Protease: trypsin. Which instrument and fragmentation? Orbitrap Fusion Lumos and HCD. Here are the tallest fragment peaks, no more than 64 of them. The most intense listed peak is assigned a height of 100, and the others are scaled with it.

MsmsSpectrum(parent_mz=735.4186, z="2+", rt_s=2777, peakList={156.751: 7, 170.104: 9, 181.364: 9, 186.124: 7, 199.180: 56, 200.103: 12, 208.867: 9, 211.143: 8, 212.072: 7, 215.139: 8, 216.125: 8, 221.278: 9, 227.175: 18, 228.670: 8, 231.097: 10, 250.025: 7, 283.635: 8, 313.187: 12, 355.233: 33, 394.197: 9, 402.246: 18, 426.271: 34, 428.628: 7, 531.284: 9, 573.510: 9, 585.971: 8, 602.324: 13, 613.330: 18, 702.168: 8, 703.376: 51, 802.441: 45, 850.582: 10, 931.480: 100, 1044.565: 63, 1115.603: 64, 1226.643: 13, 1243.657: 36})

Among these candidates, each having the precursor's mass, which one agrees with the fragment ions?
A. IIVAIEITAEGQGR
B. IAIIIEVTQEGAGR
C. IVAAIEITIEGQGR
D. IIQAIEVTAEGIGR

It is D, IIQAIEVTAEGIGR. For the b and y ions, the match counts are 2 for A, 0 for B, 2 for C and 12 for D.

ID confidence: very high, 99%
Fragment ions: [(402.246, "y4"), (531.284, "y5 +E"), (602.324, "y6 +A"), (703.376, "y7 +T"), (802.441, "y8 +V"), (931.480, "y9 +E"), (1044.565, "y10 +I"), (1115.603, "y11 +A"), (1243.657, "y12 +Q"), (227.175, "b2 +II"), (355.233, "b3 +Q"), (426.271, "b4 +A"), (1226.643, "y12-NH3"), (613.330, "y12-H2O 2+"), (199.180, "a2"), (200.103, "QA internal"), (313.187, "IQA internal")]